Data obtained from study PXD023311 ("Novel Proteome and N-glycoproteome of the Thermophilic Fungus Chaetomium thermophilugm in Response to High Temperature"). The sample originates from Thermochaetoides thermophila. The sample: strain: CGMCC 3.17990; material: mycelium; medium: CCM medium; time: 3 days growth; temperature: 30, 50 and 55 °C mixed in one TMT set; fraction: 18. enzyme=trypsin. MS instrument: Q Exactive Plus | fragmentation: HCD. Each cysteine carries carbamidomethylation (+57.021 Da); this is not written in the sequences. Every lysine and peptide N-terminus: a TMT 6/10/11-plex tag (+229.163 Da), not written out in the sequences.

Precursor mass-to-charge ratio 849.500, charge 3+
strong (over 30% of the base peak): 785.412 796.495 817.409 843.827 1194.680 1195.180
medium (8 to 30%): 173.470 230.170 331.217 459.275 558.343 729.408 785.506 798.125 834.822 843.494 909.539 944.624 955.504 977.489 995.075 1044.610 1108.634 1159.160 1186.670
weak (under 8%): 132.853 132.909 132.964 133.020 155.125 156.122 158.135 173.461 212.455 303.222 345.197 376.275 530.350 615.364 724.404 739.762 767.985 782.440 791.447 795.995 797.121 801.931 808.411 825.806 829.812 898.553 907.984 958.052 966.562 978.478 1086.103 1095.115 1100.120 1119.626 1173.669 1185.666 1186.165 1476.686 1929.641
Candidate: TQVGNPEGPNKPNKK with a sodium ion in place of a proton (+21.982 Da) (unlocalised) - fairly confident, 90%
Precursor neutral mass: 2545.478 Da
Annotation: 376.275 y1, 944.624 y4, 785.506 y8++, 909.539 y10++, 966.562 y11++, 995.075 y12++, 1044.610 y13++, 1108.634 y14++, 331.217 b1, 459.275 b2, 558.343 b3, 615.364 b4, 729.408 b5, 977.489 b7, 801.931 b11++, 1086.103 b14++, 958.052 y11-NH3++, 1100.120 y14-NH3++, 303.222 a1, 530.350 a3, 843.494 p-H2O+++, 843.827 p-NH3+++, 230.170 whole tag